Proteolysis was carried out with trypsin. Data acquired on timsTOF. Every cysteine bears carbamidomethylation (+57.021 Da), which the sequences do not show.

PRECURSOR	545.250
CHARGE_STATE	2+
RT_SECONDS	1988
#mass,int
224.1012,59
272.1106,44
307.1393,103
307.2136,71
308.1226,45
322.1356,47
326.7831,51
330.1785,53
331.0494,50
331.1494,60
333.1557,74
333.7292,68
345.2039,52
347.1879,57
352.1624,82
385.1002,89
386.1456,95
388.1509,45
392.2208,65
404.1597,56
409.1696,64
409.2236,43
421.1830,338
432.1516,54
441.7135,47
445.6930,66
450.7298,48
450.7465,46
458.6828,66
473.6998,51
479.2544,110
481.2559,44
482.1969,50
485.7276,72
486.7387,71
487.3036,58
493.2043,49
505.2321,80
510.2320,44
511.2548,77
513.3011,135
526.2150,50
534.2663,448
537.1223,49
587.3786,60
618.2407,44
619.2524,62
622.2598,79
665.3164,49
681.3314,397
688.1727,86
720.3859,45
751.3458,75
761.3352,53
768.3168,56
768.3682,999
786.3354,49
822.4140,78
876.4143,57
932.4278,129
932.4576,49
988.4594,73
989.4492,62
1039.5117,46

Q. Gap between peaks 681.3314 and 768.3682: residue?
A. Peak-to-peak difference 87.0368; matches serine (S), residue mass 87.0320.

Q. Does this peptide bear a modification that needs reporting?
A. Nope.

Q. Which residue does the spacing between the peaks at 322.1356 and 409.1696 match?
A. The residue mass of serine (S) is 87.0320, which matches the gap of 87.0340.

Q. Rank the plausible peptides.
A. {"TGYSFINCK": 0.99}

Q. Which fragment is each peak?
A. 307.1393 y2, 421.1830 y3, 534.2663 y4, 681.3314 y5, 768.3682 y6, 988.4594 y8, 322.1356 b3, 409.1696 b4, 404.1597 y3-NH3, 751.3458 y6-NH3, 485.7276 y8-H2O++, 308.1226 internal GYS, 511.2548 internal YSFI

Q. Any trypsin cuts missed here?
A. No, none.

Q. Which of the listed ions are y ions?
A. y2, y3, y4, y5, y6 and y8.

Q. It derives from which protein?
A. Elongation factor Ts, mitochondrial (TSFM, P43896), residues 70 to 78.

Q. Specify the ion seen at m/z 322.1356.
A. The peak at m/z 322.1356 comes from b3, that is, the first 3 residues (TGY), charge 1+.